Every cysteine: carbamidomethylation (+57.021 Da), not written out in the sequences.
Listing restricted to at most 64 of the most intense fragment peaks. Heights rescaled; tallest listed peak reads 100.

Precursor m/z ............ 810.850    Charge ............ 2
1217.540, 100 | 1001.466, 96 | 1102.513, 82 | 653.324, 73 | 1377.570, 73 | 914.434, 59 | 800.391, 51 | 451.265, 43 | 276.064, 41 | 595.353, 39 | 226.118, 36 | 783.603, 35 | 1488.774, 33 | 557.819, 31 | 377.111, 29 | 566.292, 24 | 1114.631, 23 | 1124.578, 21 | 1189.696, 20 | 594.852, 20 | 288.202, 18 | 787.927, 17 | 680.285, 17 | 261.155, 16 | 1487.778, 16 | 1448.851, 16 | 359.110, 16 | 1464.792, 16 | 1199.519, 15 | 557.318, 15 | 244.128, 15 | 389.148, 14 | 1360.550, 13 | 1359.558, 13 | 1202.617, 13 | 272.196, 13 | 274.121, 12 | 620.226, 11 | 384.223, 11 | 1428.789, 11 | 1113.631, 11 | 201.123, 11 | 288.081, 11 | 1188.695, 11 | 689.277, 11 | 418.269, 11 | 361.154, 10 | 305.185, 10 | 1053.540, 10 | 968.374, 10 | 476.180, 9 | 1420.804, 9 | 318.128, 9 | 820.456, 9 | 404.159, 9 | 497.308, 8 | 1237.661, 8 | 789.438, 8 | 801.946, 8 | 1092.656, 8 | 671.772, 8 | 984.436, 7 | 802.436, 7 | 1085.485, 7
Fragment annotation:
226.118 b2-H2O
244.128 b2
274.121 int(IC)
276.064 int(CD)
288.202 y2
377.111 int(CDT)
389.148 int(ICD)
404.159 b3
451.265 y3
566.292 y4
653.324 y5
680.285 y11-H2O++
800.391 y6
914.434 y7
968.374 b8
984.436 y8-NH3
1001.466 y8
1085.485 y9-NH3
1102.513 y9
1199.519 y10-H2O
1217.540 y10
1359.558 y11-H2O
1360.550 y11-NH3
1377.570 y11
Assignment: [+43.0058]-SICDTSNFSDYIR
Estimated probability: 99%
Other possibilities: nothing close
Molecular formula: C67H101N19O26S
Calculated monoisotopic mass: 1619.6886 Da
Intensity explained: 60%
Taxon: Homo sapiens
Neutral mass: 1619.685 Da
Residues the ladder does not order: S1-I2, I12-R13

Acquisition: Sample origin: Homo sapiens. Recorded for this sample: strain: BT-474; material: cultured breast cancer cells; extract: full proteome, hydrophilic strong anion exchange fractionation; fraction: 14. The fragmentation method was HCD.